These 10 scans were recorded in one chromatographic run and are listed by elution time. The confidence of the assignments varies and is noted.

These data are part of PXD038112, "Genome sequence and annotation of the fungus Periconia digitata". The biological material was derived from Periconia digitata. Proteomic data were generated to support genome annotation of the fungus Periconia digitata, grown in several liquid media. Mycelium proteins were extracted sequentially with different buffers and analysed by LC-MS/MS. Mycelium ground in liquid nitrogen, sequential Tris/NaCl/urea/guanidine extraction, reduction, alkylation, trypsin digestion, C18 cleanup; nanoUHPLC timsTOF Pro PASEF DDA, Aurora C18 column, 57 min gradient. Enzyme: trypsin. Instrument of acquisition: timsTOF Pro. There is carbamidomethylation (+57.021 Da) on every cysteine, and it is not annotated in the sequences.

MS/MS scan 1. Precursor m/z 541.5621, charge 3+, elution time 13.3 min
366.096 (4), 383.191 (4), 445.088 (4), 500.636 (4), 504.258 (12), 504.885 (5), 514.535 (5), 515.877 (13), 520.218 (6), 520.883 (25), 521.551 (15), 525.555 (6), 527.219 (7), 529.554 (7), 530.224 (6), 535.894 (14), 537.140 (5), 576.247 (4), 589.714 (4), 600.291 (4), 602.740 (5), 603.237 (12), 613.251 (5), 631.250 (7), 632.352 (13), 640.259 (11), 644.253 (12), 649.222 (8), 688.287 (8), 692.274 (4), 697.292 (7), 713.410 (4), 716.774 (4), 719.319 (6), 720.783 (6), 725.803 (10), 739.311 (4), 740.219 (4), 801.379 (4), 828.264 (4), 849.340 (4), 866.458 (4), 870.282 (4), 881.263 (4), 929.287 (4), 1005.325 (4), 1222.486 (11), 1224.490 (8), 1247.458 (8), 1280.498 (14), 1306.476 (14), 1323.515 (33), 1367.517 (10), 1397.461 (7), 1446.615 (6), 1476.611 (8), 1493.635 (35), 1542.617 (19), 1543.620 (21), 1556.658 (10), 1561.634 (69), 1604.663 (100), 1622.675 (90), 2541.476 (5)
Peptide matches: {"EGITSSEAYKEEVK with an iron(III) ion in place of three protons (+52.911 Da); the site is not settled": "high, 90%"}
Protein match: PH domain-containing protein (PDIGIT_LOCUS1095, A0A9W4U303) | Taxon: Periconia digitata | Measured neutral mass: 1621.664 Da
Assigned peaks:
366.096 4 ?
383.191 4 b4-H2O+
445.088 4 ?
500.636 4 ?
504.258 12 y4+
504.885 5 ?
514.535 5 ?
515.877 13 ?
520.218 6 ?
520.883 25 ?
521.551 15 ?
525.555 6 ?
527.219 7 ?
529.554 7 ?
530.224 6 ?
535.894 14 p-NH3+++
537.140 5 ?
576.247 4 ?
589.714 4 ?
600.291 4 ?
602.740 5 y10-H2O++
603.237 12 y10-NH3++
613.251 5 ?
631.250 7 ?
632.352 13 y5+
640.259 11 ?
644.253 12 ?
649.222 8 ?
688.287 8 ?
692.274 4 ?
697.292 7 ?
713.410 4 ?
716.774 4 ?
719.319 6 ?
720.783 6 ?
725.803 10 ?
739.311 4 ?
740.219 4 ?
801.379 4 ?
828.264 4 b8+
849.340 4 ?
866.458 4 y7+
870.282 4 ?
881.263 4 ?
929.287 4 ?
1005.325 4 ?
1222.486 11 y10+
1224.490 8 ?
1247.458 8 ?
1280.498 14 ?
1306.476 14 y11-NH3+
1323.515 33 y11+
1367.517 10 ?
1397.461 7 ?
1446.615 6 ?
1476.611 8 y13-NH3+
1493.635 35 y13+
1542.617 19 ?
1543.620 21 ?
1556.658 10 ?
1561.634 69 ?
1604.663 100 ?
1622.675 90 p+
2541.476 5 ?

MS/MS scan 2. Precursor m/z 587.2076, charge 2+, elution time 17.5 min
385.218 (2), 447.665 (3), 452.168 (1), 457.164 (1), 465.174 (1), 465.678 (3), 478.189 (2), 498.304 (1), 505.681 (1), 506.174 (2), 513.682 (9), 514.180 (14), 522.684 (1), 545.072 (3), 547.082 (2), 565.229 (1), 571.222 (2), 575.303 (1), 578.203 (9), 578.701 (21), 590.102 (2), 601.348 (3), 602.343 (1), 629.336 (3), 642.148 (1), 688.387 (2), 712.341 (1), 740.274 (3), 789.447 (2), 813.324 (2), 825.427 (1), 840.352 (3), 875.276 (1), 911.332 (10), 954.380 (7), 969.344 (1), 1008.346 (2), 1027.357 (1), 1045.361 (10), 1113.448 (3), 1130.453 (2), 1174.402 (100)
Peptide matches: {"RVELMGGDDE and an iron(III) ion in place of three protons (+52.911 Da), position not fixed by the fragments": "high, 90%"}
Protein match: Ribosomal protein L19 (PDIGIT_LOCUS8184, A0A9W4XVW2) | Taxon: Periconia digitata | Measured neutral mass: 1172.401 Da
Assigned peaks:
385.218 2 b3+
447.665 3 ?
452.168 1 ?
457.164 1 ?
465.174 1 ?
465.678 3 ?
478.189 2 ?
498.304 1 b4+
505.681 1 ?
506.174 2 ?
513.682 9 b9++
514.180 14 ?
522.684 1 ?
545.072 3 y5+
547.082 2 ?
565.229 1 ?
571.222 2 ?
575.303 1 ?
578.203 9 p-H2O++
578.701 21 p-NH3++
590.102 2 ?
601.348 3 a5+
602.343 1 ?
629.336 3 b5+
642.148 1 ?
688.387 2 ?
712.341 1 ?
740.274 3 ?
789.447 2 ?
813.324 2 ?
825.427 1 ?
840.352 3 ?
875.276 1 ?
911.332 10 b8+
954.380 7 ?
969.344 1 ?
1008.346 2 b9-H2O+
1027.357 1 ?
1045.361 10 ?
1113.448 3 ?
1130.453 2 ?
1174.402 100 ?

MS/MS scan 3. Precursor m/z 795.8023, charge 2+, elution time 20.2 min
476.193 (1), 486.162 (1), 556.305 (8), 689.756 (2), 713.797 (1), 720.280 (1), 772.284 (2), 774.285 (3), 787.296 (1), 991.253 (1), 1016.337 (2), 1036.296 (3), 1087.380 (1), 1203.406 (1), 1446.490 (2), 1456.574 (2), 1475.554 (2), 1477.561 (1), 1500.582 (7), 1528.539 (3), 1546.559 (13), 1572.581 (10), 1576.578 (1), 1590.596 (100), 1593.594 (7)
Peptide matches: {"DVTVECYDPPSGAK and an iron(III) ion in place of three protons (+52.911 Da), position not fixed by the fragments": "low, 40%"}
Measured neutral mass: 1589.590 Da
Assigned peaks:
476.193 1 ?
486.162 1 ?
556.305 8 y6+
689.756 2 ?
713.797 1 ?
720.280 1 ?
772.284 2 ?
774.285 3 ?
787.296 1 p-NH3++
991.253 1 ?
1016.337 2 ?
1036.296 3 ?
1087.380 1 ?
1203.406 1 ?
1446.490 2 ?
1456.574 2 ?
1475.554 2 y13+
1477.561 1 ?
1500.582 7 ?
1528.539 3 ?
1546.559 13 ?
1572.581 10 ?
1576.578 1 ?
1590.596 100 p+
1593.594 7 ?

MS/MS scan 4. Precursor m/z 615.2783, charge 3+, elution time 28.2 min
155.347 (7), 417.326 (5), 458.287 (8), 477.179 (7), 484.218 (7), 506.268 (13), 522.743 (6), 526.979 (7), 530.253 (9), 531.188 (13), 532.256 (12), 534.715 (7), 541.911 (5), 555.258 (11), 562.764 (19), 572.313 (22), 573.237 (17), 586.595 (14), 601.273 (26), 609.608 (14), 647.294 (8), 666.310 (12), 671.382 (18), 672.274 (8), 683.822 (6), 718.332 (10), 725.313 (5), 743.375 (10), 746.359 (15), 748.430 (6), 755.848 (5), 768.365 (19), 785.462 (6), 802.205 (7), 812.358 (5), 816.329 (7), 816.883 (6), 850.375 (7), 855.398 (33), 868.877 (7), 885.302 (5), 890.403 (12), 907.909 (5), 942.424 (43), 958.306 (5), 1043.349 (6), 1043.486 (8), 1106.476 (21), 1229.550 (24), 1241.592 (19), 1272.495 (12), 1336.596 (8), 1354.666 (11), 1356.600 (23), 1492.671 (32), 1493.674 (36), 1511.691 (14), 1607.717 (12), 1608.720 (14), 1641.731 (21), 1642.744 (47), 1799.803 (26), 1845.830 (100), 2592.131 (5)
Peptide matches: {"TTMGVISGEMLVDGKPR plus an iron(III) ion in place of three protons (+52.911 Da), site not determined": "low, 40%"}
Measured neutral mass: 1842.813 Da
Assigned peaks:
155.347 7 ?
417.326 5 ?
458.287 8 ?
477.179 7 ?
484.218 7 ?
506.268 13 ?
522.743 6 ?
526.979 7 ?
530.253 9 ?
531.188 13 ?
532.256 12 ?
534.715 7 ?
541.911 5 ?
555.258 11 ?
562.764 19 ?
572.313 22 y5+
573.237 17 ?
586.595 14 ?
601.273 26 ?
609.608 14 p-NH3+++
647.294 8 ?
666.310 12 ?
671.382 18 y6+
672.274 8 ?
683.822 6 ?
718.332 10 y13-H2O++
725.313 5 ?
743.375 10 ?
746.359 15 ?
748.430 6 ?
755.848 5 y14++
768.365 19 ?
785.462 6 ?
802.205 7 ?
812.358 5 y15-H2O++
816.329 7 ?
816.883 6 ?
850.375 7 ?
855.398 33 ?
868.877 7 ?
885.302 5 ?
890.403 12 ?
907.909 5 ?
942.424 43 ?
958.306 5 ?
1043.349 6 ?
1043.486 8 ?
1106.476 21 ?
1229.550 24 ?
1241.592 19 ?
1272.495 12 ?
1336.596 8 y12-H2O+
1354.666 11 ?
1356.600 23 ?
1492.671 32 y14-H2O+
1493.674 36 y14-NH3+
1511.691 14 ?
1607.717 12 ?
1608.720 14 ?
1641.731 21 y15+
1642.744 47 ?
1799.803 26 ?
1845.830 100 ?
2592.131 5 ?

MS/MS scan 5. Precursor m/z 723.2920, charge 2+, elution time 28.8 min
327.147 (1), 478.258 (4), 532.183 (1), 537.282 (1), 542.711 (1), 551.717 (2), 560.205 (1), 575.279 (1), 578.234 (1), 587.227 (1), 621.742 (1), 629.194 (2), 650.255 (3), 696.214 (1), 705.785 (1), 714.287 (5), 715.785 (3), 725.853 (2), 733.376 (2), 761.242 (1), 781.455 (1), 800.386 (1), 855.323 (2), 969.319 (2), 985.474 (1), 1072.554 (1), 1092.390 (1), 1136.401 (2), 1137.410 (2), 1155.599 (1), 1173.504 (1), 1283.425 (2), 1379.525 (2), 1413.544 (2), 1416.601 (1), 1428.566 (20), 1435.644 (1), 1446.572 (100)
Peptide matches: {"WSAPMIDNPAYK + an iron(III) ion in place of three protons (+52.911 Da) (site open)": "low, 40%"}
Measured neutral mass: 1444.569 Da
Assigned peaks:
327.147 1 b3-H2O+
478.258 4 y4+
532.183 1 ?
537.282 1 ?
542.711 1 y9-NH3++
551.717 2 ?
560.205 1 ?
575.279 1 y5-NH3+
578.234 1 ?
587.227 1 ?
621.742 1 y11-NH3++
629.194 2 ?
650.255 3 ?
696.214 1 ?
705.785 1 ?
714.287 5 p-H2O++
715.785 3 ?
725.853 2 ?
733.376 2 ?
761.242 1 ?
781.455 1 ?
800.386 1 ?
855.323 2 y7-H2O+
969.319 2 ?
985.474 1 ?
1072.554 1 ?
1092.390 1 ?
1136.401 2 b10+
1137.410 2 b10+ M+1
1155.599 1 ?
1173.504 1 ?
1283.425 2 ?
1379.525 2 ?
1413.544 2 ?
1416.601 1 ?
1428.566 20 ?
1435.644 1 ?
1446.572 100 ?

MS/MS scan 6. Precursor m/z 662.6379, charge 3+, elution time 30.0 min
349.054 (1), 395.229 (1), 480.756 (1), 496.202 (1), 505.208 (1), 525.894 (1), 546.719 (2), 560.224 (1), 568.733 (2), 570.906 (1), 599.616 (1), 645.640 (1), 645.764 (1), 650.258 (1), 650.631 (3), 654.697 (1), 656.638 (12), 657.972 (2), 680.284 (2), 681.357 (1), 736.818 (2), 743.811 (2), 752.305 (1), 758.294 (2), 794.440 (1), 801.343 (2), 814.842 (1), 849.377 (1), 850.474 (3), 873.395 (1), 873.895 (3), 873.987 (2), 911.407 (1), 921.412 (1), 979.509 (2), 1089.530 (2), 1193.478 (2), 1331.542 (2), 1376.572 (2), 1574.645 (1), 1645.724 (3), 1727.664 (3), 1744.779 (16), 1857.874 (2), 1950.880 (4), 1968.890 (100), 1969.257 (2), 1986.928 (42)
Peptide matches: {"QLVAAQEAGSQGLSVAFEK with an iron(III) ion in place of three protons (+52.911 Da) (unlocalised)": "low, 40%"}
Measured neutral mass: 1984.892 Da
Assigned peaks:
349.054 1 ?
395.229 1 b4-NH3+
480.756 1 y9-H2O++
496.202 1 ?
505.208 1 ?
525.894 1 ?
546.719 2 ?
560.224 1 ?
568.733 2 ?
570.906 1 ?
599.616 1 ?
645.640 1 ?
645.764 1 ?
650.258 1 ?
650.631 3 ?
654.697 1 ?
656.638 12 p-H2O+++
657.972 2 ?
680.284 2 ?
681.357 1 ?
736.818 2 ?
743.811 2 y14-NH3++
752.305 1 y14++
758.294 2 ?
794.440 1 ?
801.343 2 ?
814.842 1 y16-NH3++
849.377 1 ?
850.474 3 y8+
873.395 1 ?
873.895 3 ?
873.987 2 ?
911.407 1 ?
921.412 1 ?
979.509 2 ?
1089.530 2 ?
1193.478 2 b12+
1331.542 2 ?
1376.572 2 b14-NH3+
1574.645 1 y15+
1645.724 3 y16+
1727.664 3 ?
1744.779 16 y17+
1857.874 2 y18+
1950.880 4 ?
1968.890 100 ?
1969.257 2 ?
1986.928 42 ?

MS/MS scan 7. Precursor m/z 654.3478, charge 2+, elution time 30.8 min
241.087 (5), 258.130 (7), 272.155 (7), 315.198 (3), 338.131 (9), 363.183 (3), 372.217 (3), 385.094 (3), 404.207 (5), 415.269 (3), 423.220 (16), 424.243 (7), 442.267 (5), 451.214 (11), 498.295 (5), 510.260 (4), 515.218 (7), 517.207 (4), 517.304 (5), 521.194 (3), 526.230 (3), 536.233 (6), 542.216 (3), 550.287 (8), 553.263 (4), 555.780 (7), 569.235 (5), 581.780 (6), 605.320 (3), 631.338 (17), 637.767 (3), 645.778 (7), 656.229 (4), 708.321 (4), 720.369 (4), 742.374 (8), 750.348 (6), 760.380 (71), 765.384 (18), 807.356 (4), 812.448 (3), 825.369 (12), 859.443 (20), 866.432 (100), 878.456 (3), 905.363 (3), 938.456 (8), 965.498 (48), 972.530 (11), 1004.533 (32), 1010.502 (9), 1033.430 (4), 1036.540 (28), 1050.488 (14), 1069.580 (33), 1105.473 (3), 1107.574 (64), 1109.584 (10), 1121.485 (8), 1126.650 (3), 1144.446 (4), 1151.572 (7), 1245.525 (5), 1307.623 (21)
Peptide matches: {"SIAAVTNDIFTR": "high, 90%"}
PTMs: none | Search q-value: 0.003 | Protein match: CobW/HypB/UreG nucleotide-binding domain-containing protein (PDIGIT_LOCUS1307, A0A9W4XKB5) | Taxon: Periconia digitata | Measured neutral mass: 1306.681 Da | Order not fixed by the main ion series: S1-I2, N7-R12
Assigned peaks:
241.087 5 ?
258.130 7 ?
272.155 7 b3+
315.198 3 ?
338.131 9 ?
363.183 3 ?
372.217 3 ?
385.094 3 ?
404.207 5 ?
415.269 3 ?
423.220 16 ?
424.243 7 ?
442.267 5 b5+
451.214 11 ?
498.295 5 ?
510.260 4 y9-NH3++
515.218 7 ?
517.207 4 ?
517.304 5 ?
521.194 3 ?
526.230 3 ?
536.233 6 ?
542.216 3 ?
550.287 8 ?
553.263 4 ?
555.780 7 ?
569.235 5 ?
581.780 6 ?
605.320 3 ?
631.338 17 ?
637.767 3 ?
645.778 7 ?
656.229 4 ?
708.321 4 ?
720.369 4 ?
742.374 8 ?
750.348 6 ?
760.380 71 ?
765.384 18 y6+
807.356 4 ?
812.448 3 ?
825.369 12 ?
859.443 20 ?
866.432 100 y7+
878.456 3 ?
905.363 3 ?
938.456 8 ?
965.498 48 y8+
972.530 11 ?
1004.533 32 ?
1010.502 9 ?
1033.430 4 ?
1036.540 28 y9+
1050.488 14 ?
1069.580 33 ?
1105.473 3 ?
1107.574 64 y10+
1109.584 10 ?
1121.485 8 ?
1126.650 3 ?
1144.446 4 ?
1151.572 7 ?
1245.525 5 ?
1307.623 21 ?

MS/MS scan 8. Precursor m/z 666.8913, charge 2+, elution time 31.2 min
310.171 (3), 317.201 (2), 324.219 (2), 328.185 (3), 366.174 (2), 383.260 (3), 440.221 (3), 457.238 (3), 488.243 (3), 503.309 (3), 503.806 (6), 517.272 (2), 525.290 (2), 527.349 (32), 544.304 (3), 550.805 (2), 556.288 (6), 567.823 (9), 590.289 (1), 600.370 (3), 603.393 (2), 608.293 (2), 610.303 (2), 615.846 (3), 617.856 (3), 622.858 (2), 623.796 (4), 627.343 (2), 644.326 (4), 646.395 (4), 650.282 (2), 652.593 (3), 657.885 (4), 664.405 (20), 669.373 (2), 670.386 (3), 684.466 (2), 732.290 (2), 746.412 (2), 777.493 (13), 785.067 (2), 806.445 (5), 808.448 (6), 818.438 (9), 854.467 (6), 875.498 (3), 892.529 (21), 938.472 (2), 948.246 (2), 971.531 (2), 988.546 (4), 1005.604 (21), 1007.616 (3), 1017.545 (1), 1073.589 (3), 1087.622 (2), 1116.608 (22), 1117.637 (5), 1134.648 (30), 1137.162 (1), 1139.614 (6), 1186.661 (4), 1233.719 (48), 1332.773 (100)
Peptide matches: {"VVELDIHPLGLK": "very high, 99%"}
PTMs: none | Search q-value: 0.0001 | Protein match: Glutaredoxin domain-containing protein (PDIGIT_LOCUS1729, A0A9W4U6R7) | Taxon: Periconia digitata | Measured neutral mass: 1331.768 Da | Order not fixed by the main ion series: P8-G10
Assigned peaks:
310.171 3 b3-H2O+
317.201 2 ?
324.219 2 ?
328.185 3 b3+
366.174 2 internal DIH
383.260 3 ?
440.221 3 ?
457.238 3 ?
488.243 3 ?
503.309 3 y9++
503.806 6 ?
517.272 2 ?
525.290 2 ?
527.349 32 y5+
544.304 3 ?
550.805 2 ?
556.288 6 b5+
567.823 9 y10++
590.289 1 ?
600.370 3 ?
603.393 2 ?
608.293 2 ?
610.303 2 ?
615.846 3 ?
617.856 3 ?
622.858 2 ?
623.796 4 ?
627.343 2 ?
644.326 4 ?
646.395 4 ?
650.282 2 ?
652.593 3 ?
657.885 4 p-H2O++
664.405 20 y6+
669.373 2 b6+
670.386 3 ?
684.466 2 ?
732.290 2 ?
746.412 2 ?
777.493 13 y7+
785.067 2 ?
806.445 5 b7+
808.448 6 ?
818.438 9 ?
854.467 6 ?
875.498 3 y8-NH3+
892.529 21 y8+
938.472 2 ?
948.246 2 ?
971.531 2 ?
988.546 4 ?
1005.604 21 y9+
1007.616 3 ?
1017.545 1 ?
1073.589 3 b10+
1087.622 2 ?
1116.608 22 ?
1117.637 5 y10-NH3+
1134.648 30 y10+
1137.162 1 ?
1139.614 6 ?
1186.661 4 b11+
1233.719 48 y11+
1332.773 100 p+

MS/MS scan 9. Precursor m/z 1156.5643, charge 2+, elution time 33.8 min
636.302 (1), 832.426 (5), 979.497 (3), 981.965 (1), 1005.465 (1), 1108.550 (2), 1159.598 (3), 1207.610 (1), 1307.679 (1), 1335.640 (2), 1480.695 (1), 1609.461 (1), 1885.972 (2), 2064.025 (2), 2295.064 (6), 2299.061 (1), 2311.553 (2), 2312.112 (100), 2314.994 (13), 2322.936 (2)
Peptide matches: {"FTTVADNQQTVQFPVFQGER": "high, 90%"}
PTMs: none | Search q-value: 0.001 | Protein match: non-chaperonin molecular chaperone ATPase (PDIGIT_LOCUS2044, A0A9W4U319) | Taxon: Periconia digitata | Measured neutral mass: 2311.114 Da | Order not fixed by the main ion series: F1-T2, T3-Q9, T10-Q12, P14-V15, F16-R20
Assigned peaks:
636.302 1 y5+
832.426 5 y7+
979.497 3 y8+
981.965 1 ?
1005.465 1 b9+
1108.550 2 ?
1159.598 3 ?
1207.610 1 ?
1307.679 1 y11+
1335.640 2 ?
1480.695 1 b13+
1609.461 1 ?
1885.972 2 ?
2064.025 2 y18+
2295.064 6 ?
2299.061 1 ?
2311.553 2 ?
2312.112 100 p+
2314.994 13 ?
2322.936 2 ?

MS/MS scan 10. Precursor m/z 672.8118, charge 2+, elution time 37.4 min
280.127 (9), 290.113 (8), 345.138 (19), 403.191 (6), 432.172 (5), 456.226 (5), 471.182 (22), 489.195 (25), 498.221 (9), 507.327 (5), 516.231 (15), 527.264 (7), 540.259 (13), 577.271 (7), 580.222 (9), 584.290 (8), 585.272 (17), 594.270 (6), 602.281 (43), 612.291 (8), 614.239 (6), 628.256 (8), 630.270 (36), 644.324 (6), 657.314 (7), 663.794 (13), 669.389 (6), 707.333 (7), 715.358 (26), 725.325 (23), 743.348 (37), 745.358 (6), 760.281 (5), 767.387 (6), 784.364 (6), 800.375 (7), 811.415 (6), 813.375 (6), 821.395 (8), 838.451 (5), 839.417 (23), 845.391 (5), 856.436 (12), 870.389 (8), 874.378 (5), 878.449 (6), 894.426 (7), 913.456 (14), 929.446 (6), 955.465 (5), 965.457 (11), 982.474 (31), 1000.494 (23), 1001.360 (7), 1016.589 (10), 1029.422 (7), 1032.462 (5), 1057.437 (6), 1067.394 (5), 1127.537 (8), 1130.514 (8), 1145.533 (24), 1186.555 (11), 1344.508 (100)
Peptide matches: {"ASIDENLLGSYY": "very high, 99%"}
PTMs: none | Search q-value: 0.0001 | Protein match: NAD(P)-binding protein (PDIGIT_LOCUS2719, A0A9W4XR56) | Taxon: Periconia digitata | Measured neutral mass: 1343.609 Da | Order not fixed by the main ion series: A1-S2, I3-E5
Assigned peaks:
280.127 9 ?
290.113 8 ?
345.138 19 y2+
403.191 6 ?
432.172 5 y3+
456.226 5 ?
471.182 22 y4-H2O+
489.195 25 y4+
498.221 9 b5-H2O+
507.327 5 ?
516.231 15 b5+
527.264 7 ?
540.259 13 ?
577.271 7 ?
580.222 9 ?
584.290 8 ?
585.272 17 ?
594.270 6 ?
602.281 43 y5+
612.291 8 ?
614.239 6 ?
628.256 8 ?
630.270 36 b6+
644.324 6 ?
657.314 7 ?
663.794 13 ?
669.389 6 ?
707.333 7 ?
715.358 26 y6+
725.325 23 ?
743.348 37 b7+
745.358 6 ?
760.281 5 ?
767.387 6 ?
784.364 6 ?
800.375 7 ?
811.415 6 ?
813.375 6 ?
821.395 8 ?
838.451 5 ?
839.417 23 b8-NH3+
845.391 5 ?
856.436 12 b8+
870.389 8 ?
874.378 5 ?
878.449 6 ?
894.426 7 ?
913.456 14 b9+
929.446 6 ?
955.465 5 ?
965.457 11 ?
982.474 31 b10-H2O+
1000.494 23 b10+
1001.360 7 ?
1016.589 10 ?
1029.422 7 ?
1032.462 5 ?
1057.437 6 ?
1067.394 5 ?
1127.537 8 ?
1130.514 8 ?
1145.533 24 b11-H2O+
1186.555 11 y10+
1344.508 100 ?